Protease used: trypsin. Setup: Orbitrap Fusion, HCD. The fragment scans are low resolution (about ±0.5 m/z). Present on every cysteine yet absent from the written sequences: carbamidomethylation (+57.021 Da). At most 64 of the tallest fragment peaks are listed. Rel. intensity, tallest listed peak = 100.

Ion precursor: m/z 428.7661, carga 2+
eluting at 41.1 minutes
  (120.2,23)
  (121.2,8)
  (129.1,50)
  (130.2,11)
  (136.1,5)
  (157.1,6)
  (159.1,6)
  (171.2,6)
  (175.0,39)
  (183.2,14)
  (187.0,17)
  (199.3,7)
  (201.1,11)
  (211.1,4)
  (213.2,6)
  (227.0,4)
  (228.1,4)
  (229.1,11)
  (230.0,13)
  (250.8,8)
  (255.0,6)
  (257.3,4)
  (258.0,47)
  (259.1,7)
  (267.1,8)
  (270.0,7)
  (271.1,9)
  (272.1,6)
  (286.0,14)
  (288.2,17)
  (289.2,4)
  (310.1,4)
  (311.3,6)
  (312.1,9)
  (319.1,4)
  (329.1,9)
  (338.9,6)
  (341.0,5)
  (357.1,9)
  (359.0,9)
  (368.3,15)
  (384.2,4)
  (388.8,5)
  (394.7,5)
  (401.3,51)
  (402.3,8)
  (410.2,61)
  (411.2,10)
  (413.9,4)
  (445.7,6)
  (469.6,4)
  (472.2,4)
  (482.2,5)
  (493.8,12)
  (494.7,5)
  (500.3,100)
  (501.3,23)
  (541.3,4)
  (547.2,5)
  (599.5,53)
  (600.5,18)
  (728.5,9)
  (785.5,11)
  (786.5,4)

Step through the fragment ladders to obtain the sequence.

The neutral mass is 855.518 Da for the 2+ precursor at m/z 428.7661.

Stepping through the y ions from the C-terminus, beginning from water plus a proton (19.018):
y1 175.0: +156.0 = R
y2 288.2: +113.2 = L/I
y3 401.3: +113.1 = L/I
y4 500.3: +99.0 = V
y5 599.5: +99.2 = V
y6 728.5: +129.0 = E
y7 785.5: +57.0 = G
From the last y ion to the intact peptide (MH+): 71.0 = A

The b-ion series, read from the N-terminus, with a start of 1.007 (one proton):
b? 129.1: +128.1 = a gap that fits K/Q, or A + G (order open)
b? 258.0: +128.9 = E
b? 357.1: +99.1 = V

Match: AGEVVLIR, calculated mass 855.518 Da. The steps do not tell L from I, so the letters chosen there are not shown by the ladders.

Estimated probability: 99%
Assigned peaks:
ion	m/z
b2	129.1
y1-H2O	157.1
y1	175.0
a3	230.0
b3	258.0
y2-NH3	271.1
y2	288.2
a4	329.1
b4	357.1
y3	401.3
y3 M+1	402.3
y4	500.3
y4 M+1	501.3
a6	541.3
y5	599.5
y5 M+1	600.5
y6	728.5
y7	785.5
y7 M+1	786.5